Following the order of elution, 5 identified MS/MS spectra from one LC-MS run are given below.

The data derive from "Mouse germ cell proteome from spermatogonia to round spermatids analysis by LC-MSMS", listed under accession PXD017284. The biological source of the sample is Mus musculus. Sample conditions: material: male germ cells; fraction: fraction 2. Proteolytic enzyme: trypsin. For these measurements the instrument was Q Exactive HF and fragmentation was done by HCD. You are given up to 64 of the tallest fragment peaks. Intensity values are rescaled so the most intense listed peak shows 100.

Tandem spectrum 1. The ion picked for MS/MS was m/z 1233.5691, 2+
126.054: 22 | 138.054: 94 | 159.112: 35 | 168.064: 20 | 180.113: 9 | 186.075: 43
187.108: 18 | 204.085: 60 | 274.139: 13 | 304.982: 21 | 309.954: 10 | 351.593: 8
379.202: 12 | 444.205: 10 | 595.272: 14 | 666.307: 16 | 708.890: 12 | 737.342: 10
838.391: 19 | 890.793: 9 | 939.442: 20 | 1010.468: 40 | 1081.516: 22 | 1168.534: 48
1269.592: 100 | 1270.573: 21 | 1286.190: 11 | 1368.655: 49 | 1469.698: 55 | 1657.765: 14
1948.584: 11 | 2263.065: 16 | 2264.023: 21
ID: SVSSTSGSTTVTSAATTAATDMTK plus O-linked sugar of composition HexNAc1 (+203.079 Da), site not determined, 0.90
Fragment matches: 379.20: y3, 595.27: y5, 666.31: y6, 737.34: y7, 838.39: y8, 939.44: y9, 1010.47: y10, 1081.52: y11, 1168.53: y12, 1269.59: y13, 1368.66: y14, 1469.70: y15, 1657.77: y17, 187.11: b2, 274.14: b3, 444.21: b5-H2O, 159.11: a2, 138.05: oxonium HexNAc fragment, 168.06: oxonium HexNAc-2H2O, 186.08: oxonium HexNAc-H2O, 204.09: oxonium HexNAc, 2263.07: Y0

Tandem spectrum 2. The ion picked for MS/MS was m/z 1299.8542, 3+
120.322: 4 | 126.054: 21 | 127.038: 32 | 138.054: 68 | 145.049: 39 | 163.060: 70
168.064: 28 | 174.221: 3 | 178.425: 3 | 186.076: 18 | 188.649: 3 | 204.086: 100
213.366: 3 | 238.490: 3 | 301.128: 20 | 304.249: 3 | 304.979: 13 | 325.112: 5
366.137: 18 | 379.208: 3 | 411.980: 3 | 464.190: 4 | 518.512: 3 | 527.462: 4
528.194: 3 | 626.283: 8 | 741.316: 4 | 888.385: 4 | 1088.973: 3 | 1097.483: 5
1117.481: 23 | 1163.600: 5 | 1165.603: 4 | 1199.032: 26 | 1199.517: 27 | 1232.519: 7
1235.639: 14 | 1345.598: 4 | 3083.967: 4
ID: YHYN[Glycan:HexNAc2Hex8]GTLLDGTAFDNSYSR via the M+1 peak, 0.90
Fragment matches: 626.28: y5, 741.32: y6, 888.39: y7, 1117.48: y10, 1232.52: y11, 1345.60: y12, 301.13: b2, 464.19: b3, 138.05: oxonium HexNAc fragment, 168.06: oxonium HexNAc-2H2O, 186.08: oxonium HexNAc-H2O, 204.09: oxonium HexNAc, 366.14: oxonium HexHexNAc, 528.19: oxonium Hex2HexNAc, 1097.48: Y0 2+, 1199.03: Y1 2+

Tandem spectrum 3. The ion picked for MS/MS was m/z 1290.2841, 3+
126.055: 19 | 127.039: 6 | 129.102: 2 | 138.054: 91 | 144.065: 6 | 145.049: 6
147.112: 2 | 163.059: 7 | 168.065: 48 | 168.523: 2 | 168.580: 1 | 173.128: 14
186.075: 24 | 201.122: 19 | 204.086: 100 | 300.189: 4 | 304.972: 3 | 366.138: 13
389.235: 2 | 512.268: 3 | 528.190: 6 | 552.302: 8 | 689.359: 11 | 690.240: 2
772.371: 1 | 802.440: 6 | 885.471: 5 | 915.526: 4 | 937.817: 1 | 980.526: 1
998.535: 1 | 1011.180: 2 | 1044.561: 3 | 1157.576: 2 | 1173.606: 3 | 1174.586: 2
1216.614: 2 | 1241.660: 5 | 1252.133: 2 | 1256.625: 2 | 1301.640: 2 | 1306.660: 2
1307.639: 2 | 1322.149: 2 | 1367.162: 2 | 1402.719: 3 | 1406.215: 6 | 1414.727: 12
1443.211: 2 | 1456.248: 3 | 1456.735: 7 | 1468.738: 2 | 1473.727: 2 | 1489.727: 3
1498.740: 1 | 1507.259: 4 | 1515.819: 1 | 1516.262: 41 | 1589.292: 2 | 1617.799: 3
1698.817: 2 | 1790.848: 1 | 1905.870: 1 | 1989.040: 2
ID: TVVTEAGNLLKDN[Glycan:HexNAc2Hex3Fuc1]ATQEEILHYLEK via the M+2 peak, 0.90
Fragment matches: 147.11: y1, 389.24: y3, 552.30: y4, 689.36: y5, 802.44: y6, 915.53: y7, 1044.56: y8, 1173.61: y9, 1402.72: y11, 201.12: b2, 300.19: b3, 772.37: b8, 885.47: b9, 998.54: b10, 1241.66: b12, 129.10: y1-H2O, 1456.74: y12-NH3, 1256.63: y22-NH3 2+, 512.27: b5-H2O, 980.53: b10-H2O, 173.13: a2, 138.05: oxonium HexNAc fragment, 144.07: oxonium HexNAc fragment, 168.07: oxonium HexNAc-2H2O, 186.08: oxonium HexNAc-H2O, 204.09: oxonium HexNAc, 366.14: oxonium HexHexNAc, 528.19: oxonium Hex2HexNAc, 1011.18: Y1 3+, 1414.73: Y0 2+, 1516.26: Y1 2+, 1589.29: Y1+Fuc 2+, 1617.80: Y2 2+, 1698.82: Y3 2+

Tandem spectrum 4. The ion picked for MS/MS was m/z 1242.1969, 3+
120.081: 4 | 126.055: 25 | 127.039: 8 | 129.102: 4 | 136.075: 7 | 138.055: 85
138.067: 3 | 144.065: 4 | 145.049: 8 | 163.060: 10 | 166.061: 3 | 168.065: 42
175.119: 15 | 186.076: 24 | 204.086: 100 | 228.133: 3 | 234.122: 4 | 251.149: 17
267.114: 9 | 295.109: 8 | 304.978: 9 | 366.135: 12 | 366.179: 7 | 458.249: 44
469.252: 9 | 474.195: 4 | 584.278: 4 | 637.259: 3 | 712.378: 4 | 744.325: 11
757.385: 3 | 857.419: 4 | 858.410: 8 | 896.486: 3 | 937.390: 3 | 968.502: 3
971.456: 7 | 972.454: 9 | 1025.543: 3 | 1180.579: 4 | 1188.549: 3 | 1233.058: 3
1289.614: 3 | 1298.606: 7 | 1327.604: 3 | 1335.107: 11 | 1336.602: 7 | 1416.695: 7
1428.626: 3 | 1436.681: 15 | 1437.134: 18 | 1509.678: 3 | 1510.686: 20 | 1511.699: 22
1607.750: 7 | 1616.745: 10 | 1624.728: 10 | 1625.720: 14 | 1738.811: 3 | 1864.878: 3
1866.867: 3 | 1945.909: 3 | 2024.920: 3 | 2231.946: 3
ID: MYVTNDTEVAENNYEALKDFFR plus an N-glycan near 1054 Da; its composition is open, taking the precursor as the M+1 isotope peak, 0.90
Fragment matches: 175.12: y1, 469.25: y3, 584.28: y4, 712.38: y5, 896.49: y7, 1025.54: y8, 1416.70: y11, 1616.75: y13, 858.41: y14 2+, 1945.91: y16, 295.11: b2, 267.11: a2, 366.18: a3, 138.06: oxonium HexNAc fragment, 144.07: oxonium HexNAc fragment, 168.07: oxonium HexNAc-2H2O, 186.08: oxonium HexNAc-H2O, 204.09: oxonium HexNAc, 366.14: oxonium HexHexNAc, 1335.11: Y0 2+, 1436.68: Y1 2+, 120.08: imm F, 136.08: imm Y

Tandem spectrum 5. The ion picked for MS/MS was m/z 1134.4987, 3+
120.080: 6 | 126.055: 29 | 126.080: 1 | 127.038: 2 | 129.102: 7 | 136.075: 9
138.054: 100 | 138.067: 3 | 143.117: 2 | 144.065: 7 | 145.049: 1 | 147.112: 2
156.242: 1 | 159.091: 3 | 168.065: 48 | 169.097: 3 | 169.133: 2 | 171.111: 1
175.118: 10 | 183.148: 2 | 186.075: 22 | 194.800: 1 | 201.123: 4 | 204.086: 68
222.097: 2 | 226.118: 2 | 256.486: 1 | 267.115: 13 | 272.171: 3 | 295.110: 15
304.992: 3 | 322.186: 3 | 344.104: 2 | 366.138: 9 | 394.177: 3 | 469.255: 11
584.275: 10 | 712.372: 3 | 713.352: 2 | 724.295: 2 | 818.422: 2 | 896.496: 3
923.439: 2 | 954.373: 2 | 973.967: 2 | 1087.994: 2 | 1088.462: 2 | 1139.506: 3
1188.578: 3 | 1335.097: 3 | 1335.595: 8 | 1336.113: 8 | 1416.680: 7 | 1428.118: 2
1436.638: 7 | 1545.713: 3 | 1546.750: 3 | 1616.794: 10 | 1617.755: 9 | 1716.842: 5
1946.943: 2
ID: MYVTN[Glycan:HexNAc2Hex2]DTEVAENNYEALKDFFR via the M+2 peak, 0.90
Fragment matches: 175.12: y1, 322.19: y2, 469.26: y3, 584.28: y4, 712.37: y5, 896.50: y7, 1416.68: y11, 1545.71: y12, 1087.99: y18 2+, 295.11: b2, 394.18: b3, 724.30: b6, 954.37: b8, 267.12: a2, 138.05: oxonium HexNAc fragment, 144.07: oxonium HexNAc fragment, 168.07: oxonium HexNAc-2H2O, 186.08: oxonium HexNAc-H2O, 204.09: oxonium HexNAc, 366.14: oxonium HexHexNAc, 1335.10: Y0 2+, 1436.64: Y1 2+, 143.12: internal VA-CO, 171.11: internal VA, 201.12: internal VT, 120.08: imm F, 136.08: imm Y, 1335.60: Y0 2+ isotope